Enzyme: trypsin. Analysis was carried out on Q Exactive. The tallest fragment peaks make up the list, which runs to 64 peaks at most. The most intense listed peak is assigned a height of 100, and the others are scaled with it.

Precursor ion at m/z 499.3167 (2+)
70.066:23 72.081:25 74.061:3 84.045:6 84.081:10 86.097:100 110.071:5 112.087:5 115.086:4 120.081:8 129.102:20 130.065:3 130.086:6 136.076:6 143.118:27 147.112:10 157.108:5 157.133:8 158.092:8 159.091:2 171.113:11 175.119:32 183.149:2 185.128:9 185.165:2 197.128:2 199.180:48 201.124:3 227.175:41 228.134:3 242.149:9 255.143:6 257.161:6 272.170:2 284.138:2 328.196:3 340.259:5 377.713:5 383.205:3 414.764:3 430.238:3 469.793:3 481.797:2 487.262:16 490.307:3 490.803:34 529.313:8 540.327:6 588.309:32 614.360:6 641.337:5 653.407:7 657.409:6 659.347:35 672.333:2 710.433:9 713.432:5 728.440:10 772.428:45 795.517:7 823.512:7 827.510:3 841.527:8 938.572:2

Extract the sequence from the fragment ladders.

Precursor: m/z 499.3167; charge: 2+; neutral mass: 996.619 Da.

y ions: C-terminus first, starting mass water plus a proton (19.018):
y1 175.119: +156.101 = R
y? 657.409: +482.290 = residues left unassigned
y? 728.440: +71.031 = A
y? 841.527: +113.087 = L/I
The whole peptide (MH+) lies 156.10 above the last y ion, matching R

b series, N-terminal residue first, counted from a proton (1.007):
b? 540.327: +539.320 = residues left unassigned
b? 653.407: +113.080 = L/I
b? 710.433: +57.026 = G
b? 823.512: +113.079 = L/I
Final b -> MH+ less water: 156.10 = R

Joining the ladders at b 540.327 and y 657.409: 199.10 = possibly A + Q

Result: RLA<gap 199.10>LGLR, incomplete where a mass is shown. L = Leu or Ile.

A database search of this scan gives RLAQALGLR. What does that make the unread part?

QA accounts for the 199.10 gap (calc. 199.096).
Total: 996.619 Da calculated, 996.619 Da from the precursor.

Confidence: 0.99
Fragment ions: [(175.119, "y1"), (657.409, "y6"), (728.440, "y7"), (841.527, "y8"), (540.327, "b5"), (653.407, "b6"), (710.433, "b7"), (823.512, "b8"), (157.108, "y1-H2O"), (158.092, "y1-NH3"), (328.196, "y3-NH3"), (795.517, "a8"), (490.307, "precursor-H2O 2+"), (490.803, "precursor-NH3 2+"), (242.149, "int(ALG)"), (84.045, "immonium Q-NH3"), (86.097, "immonium L/I"), (112.087, "immonium R-NH3")]